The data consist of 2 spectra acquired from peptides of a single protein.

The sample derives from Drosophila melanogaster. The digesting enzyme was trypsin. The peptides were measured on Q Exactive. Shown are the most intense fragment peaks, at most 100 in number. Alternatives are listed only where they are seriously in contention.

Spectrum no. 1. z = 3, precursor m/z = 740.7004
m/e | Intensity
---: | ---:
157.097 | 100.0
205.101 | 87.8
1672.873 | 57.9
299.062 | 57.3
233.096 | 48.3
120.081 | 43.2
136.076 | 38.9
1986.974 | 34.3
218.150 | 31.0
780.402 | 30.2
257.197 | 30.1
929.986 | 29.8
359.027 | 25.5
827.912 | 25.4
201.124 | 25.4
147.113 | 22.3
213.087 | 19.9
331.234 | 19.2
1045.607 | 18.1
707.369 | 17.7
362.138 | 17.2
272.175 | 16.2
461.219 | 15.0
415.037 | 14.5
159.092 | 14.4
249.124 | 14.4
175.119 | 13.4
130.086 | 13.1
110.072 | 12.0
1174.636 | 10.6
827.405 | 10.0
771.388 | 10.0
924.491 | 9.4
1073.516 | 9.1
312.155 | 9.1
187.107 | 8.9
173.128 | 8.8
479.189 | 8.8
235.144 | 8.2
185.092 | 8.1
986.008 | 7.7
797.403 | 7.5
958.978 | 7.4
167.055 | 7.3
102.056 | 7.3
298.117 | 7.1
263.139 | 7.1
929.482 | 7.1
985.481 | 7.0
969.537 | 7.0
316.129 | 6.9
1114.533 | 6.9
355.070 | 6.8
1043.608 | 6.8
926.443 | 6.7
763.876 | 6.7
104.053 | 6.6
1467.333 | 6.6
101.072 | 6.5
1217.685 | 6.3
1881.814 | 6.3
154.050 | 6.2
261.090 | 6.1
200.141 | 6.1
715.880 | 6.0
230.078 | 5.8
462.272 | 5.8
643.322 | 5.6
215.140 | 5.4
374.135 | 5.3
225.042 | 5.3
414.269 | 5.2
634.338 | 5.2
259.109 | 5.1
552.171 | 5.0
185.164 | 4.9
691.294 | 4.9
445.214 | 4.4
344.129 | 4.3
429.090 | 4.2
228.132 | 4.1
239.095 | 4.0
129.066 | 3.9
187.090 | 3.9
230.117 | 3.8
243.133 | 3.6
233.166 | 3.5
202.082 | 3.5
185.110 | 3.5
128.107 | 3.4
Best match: TMEWIEQQHLN[+0.9840]SFLMIAK
Estimated confidence: fairly confident, 95%
Matched peaks: 101.072 = imm Q, 102.056 = imm E, 104.053 = imm M, 110.072 = imm H, 120.081 = imm F, 130.086 = y1-NH3, 147.113 = y1, 159.092 = imm W, 200.141 = y2-H2O, 201.124 = y2-NH3, 205.101 = a2, 215.140 = internal IE-CO, 218.150 = y2, 233.096 = b2, 243.133 = internal IE, 261.090 = internal ME, 298.117 = internal EW-H2O, 316.129 = internal EW, 331.234 = y3, 344.129 = b3-H2O, 362.138 = b3, 462.272 = y4, 707.369 = y12-NH3(2+), 715.880 = y12(2+), 771.388 = y13-H2O(2+), 780.402 = y13(2+), 924.491 = y8, 929.986 = y15(2+), 1174.636 = y10, 1672.873 = y14

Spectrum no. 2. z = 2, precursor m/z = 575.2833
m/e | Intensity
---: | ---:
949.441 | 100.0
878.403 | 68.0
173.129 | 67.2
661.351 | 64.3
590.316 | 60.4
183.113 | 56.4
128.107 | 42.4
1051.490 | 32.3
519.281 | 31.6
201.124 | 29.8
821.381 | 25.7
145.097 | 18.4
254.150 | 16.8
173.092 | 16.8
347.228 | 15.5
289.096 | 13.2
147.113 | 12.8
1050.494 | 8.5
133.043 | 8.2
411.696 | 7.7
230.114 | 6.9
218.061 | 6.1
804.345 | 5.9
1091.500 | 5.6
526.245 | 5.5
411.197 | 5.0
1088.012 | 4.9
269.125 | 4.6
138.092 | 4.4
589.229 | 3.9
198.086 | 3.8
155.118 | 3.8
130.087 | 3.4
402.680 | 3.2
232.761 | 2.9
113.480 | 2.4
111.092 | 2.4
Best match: VTAGC[+57.0215]AAGDTVK
Estimated confidence: confident, 99%
Matched peaks: 130.087 = y1-NH3, 133.043 = imm C(cam), 145.097 = internal TA-CO, 147.113 = y1, 173.092 = internal TA, 173.129 = a2, 183.113 = b2-H2O, 201.124 = b2, 218.061 = internal GC[+57.0215], 230.114 = internal TAG, 254.150 = b3-H2O, 289.096 = internal AGC[+57.0215], 347.228 = y3, 402.680 = y8-NH3(2+), 411.197 = y8(2+), 519.281 = y5, 590.316 = y6, 661.351 = y7, 804.345 = y8-NH3, 821.381 = y8, 878.403 = y9, 949.441 = y10, 1050.494 = y11

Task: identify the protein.
Cytosol aminopeptidase (S-Lap3, Q961W5).

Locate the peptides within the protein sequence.
VTAGCAAGDTVK (33-44), TMEWIEQQHLNSFLMIAK (248-265).

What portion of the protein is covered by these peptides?
6% (30 of 535 residues).